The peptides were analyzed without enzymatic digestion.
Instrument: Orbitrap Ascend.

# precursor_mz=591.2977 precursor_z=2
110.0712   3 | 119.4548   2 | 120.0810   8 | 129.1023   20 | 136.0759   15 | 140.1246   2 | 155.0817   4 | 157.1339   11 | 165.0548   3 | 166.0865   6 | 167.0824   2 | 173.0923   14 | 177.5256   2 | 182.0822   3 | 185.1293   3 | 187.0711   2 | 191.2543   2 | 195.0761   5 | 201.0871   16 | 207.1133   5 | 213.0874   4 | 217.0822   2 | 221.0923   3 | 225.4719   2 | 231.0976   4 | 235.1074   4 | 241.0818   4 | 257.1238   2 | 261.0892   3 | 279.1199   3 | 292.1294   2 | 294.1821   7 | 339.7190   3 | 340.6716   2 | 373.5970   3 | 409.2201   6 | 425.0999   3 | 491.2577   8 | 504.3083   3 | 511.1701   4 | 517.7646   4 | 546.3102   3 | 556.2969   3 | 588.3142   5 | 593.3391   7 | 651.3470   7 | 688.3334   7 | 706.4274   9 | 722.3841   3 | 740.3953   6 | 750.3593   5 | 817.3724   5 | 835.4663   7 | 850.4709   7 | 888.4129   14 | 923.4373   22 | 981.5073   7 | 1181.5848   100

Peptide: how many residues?
10 amino acid residues.

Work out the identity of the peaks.
y1 = 166.0865; y2 = 294.1821; y7 = 850.4709; y8 = 981.5073; y8^2+ = 491.2577; b2 = 201.0871; b7 = 817.3724; b8 = 888.4129; a2 = 173.0923; prec = 1181.5848; immonium F = 120.0810

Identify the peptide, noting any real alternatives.
AEMEKDLAKF
Assignment confidence: confident

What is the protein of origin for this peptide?
Biogenesis of lysosome-related organelles complex 1 subunit 5 (BLOC1S5, Q8TDH9), residues 175 to 184.

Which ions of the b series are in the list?
b2, b7 and b8.

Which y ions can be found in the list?
y1, y2, y7 and y8.

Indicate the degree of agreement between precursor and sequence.
The calculated m/z is 591.2972, so the error is +0.9 ppm.